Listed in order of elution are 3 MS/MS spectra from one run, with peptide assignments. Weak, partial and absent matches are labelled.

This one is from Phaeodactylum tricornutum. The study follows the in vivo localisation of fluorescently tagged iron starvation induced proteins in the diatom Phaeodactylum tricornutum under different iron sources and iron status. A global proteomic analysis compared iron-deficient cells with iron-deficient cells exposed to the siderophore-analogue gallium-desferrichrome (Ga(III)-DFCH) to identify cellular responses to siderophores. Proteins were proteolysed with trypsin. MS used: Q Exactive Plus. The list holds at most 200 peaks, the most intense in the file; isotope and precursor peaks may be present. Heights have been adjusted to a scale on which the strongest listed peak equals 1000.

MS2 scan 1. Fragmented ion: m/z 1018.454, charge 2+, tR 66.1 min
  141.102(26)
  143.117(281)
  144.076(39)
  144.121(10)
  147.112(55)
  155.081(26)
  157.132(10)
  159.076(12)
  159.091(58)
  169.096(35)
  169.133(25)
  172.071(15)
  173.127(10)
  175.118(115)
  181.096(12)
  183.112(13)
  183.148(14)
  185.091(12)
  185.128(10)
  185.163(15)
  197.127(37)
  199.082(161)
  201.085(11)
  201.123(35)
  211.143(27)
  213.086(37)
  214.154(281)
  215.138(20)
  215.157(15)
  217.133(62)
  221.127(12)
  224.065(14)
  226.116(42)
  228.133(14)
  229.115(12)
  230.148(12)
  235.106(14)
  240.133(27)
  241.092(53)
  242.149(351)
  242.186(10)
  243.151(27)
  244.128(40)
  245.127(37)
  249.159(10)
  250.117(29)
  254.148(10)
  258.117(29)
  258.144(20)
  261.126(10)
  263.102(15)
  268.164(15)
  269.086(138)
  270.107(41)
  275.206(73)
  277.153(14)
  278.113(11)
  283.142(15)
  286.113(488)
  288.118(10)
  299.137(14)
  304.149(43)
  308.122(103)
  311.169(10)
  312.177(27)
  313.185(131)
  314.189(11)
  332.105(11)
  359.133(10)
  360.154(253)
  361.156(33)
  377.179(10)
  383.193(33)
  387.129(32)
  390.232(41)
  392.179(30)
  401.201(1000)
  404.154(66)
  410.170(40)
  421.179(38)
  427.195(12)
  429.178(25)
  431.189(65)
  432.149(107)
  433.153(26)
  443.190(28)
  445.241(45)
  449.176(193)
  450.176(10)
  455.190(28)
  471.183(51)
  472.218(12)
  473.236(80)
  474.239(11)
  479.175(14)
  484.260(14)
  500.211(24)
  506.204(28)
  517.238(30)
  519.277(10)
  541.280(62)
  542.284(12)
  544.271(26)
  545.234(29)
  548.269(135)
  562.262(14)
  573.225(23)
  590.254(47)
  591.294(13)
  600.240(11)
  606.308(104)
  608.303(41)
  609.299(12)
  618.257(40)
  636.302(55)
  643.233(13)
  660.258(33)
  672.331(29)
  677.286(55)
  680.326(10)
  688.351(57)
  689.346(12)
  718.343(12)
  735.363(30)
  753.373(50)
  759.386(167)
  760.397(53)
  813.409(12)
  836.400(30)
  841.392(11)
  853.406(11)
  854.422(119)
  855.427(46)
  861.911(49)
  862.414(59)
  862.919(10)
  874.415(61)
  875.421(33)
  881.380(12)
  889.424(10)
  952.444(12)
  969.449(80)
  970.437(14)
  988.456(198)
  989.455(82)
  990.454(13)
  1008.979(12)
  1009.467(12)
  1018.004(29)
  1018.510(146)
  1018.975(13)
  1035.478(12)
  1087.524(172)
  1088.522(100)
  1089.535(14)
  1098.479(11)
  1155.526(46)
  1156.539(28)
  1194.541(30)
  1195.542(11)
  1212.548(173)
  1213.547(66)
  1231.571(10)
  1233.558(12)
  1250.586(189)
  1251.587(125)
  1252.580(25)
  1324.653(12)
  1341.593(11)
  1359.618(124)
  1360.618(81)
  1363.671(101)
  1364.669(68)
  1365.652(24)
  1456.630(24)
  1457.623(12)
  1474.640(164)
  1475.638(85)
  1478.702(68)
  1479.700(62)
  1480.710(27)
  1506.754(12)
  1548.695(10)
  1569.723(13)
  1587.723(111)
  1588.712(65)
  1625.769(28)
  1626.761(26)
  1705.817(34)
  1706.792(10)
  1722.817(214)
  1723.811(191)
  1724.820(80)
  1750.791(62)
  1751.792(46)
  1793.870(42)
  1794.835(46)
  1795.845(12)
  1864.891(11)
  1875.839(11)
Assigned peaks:
  144.076 a1
  147.112 y1
  159.091 Imm-W
  172.071 b1
  258.117 a2
  269.086 b2-NH3
  275.206 y2
  286.113 b2
  332.105 internal-SED
  359.133 internal-GWD
  390.232 y3
  392.179 internal-YLD
  421.179 a3
  432.149 b3-NH3
  433.153 b3-NH3 M+1
  449.176 b3
  450.176 b3 M+1
  479.175 internal-FSED
  506.204 internal-DFGW
  519.277 y4
  545.234 b4-NH3
  562.262 b4
  606.308 y5
  660.258 b5-NH3
  677.286 b5
  735.363 y6-H2O
  753.373 y6
  854.422 y7
  855.427 y7 M+1
  881.380 b7
  969.449 y8
  1155.526 y9
  1156.539 y9 M+1
  1194.541 y10-H2O
  1195.542 y10-H2O M+1
  1212.548 y10
  1213.547 y10 M+1
  1341.593 y11-H2O
  1359.618 y11
  1360.618 y11 M+1
  1456.630 y12-H2O
  1457.623 y12-H2O M+1
  1474.640 y12
  1475.638 y12 M+1
  1569.723 y13-H2O
  1587.723 y13
  1750.791 y14
  1751.792 y14 M+1
Candidate: [+57.0215]-NNYLDFGWDTFSEDKK
Confidence: 75%

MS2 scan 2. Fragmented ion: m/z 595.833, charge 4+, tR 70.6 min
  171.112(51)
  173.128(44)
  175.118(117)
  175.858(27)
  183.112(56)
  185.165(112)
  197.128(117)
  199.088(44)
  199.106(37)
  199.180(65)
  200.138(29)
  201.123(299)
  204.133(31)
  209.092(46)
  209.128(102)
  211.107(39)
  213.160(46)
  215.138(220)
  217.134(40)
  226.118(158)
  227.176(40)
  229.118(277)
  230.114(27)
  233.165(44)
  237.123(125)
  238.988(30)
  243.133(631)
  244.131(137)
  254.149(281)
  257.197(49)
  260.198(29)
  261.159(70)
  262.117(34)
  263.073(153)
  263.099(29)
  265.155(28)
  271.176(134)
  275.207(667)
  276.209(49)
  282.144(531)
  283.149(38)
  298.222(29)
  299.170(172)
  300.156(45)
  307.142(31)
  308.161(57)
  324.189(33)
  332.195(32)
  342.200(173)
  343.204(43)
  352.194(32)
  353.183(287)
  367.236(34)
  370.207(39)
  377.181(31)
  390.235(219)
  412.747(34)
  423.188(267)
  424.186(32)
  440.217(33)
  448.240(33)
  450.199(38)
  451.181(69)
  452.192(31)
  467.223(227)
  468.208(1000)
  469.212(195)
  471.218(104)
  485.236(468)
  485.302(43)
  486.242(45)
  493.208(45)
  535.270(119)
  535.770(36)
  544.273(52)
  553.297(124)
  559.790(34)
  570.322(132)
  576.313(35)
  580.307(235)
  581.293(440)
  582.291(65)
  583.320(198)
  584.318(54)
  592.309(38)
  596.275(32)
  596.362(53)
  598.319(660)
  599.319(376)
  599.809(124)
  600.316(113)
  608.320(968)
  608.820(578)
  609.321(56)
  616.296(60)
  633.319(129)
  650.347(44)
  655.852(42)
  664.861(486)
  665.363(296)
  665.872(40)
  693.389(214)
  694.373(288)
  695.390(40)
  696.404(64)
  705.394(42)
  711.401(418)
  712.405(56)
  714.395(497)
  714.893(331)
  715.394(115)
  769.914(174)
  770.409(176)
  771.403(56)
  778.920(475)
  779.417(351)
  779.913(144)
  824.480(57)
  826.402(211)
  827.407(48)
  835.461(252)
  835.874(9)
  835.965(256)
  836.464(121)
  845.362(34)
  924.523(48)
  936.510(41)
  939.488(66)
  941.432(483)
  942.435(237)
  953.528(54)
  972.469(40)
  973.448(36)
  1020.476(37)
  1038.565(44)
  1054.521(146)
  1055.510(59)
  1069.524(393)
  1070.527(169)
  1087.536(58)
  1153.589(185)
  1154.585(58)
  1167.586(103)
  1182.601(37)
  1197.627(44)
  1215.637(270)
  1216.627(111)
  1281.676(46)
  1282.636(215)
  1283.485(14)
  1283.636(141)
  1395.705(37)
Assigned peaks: nothing assigned
Candidate: not identified

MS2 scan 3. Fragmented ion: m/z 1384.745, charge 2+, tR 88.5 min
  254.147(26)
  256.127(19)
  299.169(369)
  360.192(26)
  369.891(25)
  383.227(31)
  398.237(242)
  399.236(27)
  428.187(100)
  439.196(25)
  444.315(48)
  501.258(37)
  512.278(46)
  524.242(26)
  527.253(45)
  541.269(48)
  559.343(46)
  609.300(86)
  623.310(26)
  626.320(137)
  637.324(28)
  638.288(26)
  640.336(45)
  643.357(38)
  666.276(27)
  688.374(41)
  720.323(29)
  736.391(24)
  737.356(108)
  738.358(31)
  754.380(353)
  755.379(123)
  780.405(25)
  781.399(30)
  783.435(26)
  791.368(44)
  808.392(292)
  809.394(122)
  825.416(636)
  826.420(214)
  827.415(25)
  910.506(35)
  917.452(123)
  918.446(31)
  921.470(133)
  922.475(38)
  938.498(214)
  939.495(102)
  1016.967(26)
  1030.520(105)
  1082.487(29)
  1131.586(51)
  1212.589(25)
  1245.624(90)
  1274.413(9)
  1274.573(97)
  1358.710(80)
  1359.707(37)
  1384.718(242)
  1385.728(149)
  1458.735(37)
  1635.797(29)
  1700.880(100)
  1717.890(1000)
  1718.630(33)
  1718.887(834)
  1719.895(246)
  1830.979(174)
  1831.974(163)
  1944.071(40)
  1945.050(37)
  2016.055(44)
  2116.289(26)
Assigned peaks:
  299.169 b2
  360.192 internal-PYV
  398.237 b3
  399.236 b3 M+1
  428.187 internal-NNQA
  444.315 y4
  512.278 b4
  559.343 y5
  609.300 b5-NH3
  626.320 b5
  688.374 y6
  737.356 b6-NH3
  738.358 b6-NH3 M+1
  754.380 b6
  755.379 b6 M+1
  808.392 b7-NH3
  809.394 b7-NH3 M+1
  825.416 b7
  826.420 b7 M+1
  910.506 a8
  917.452 y8
  921.470 b8-NH3
  922.475 b8-NH3 M+1
  938.498 b8
  939.495 b8 M+1
  1131.586 y10
  1245.624 y11
  1358.710 y12
  1359.707 y12 M+1
  1700.880 y15-NH3
  1717.890 y15
  1718.887 y15 M+1
  1719.895 y15 M+2
  1830.979 y16
  1831.974 y16 M+1
  1944.071 y17
Candidate: [+57.0215]-LQVNNQALIPYVLNTLNDEDLALK
Confidence: 75%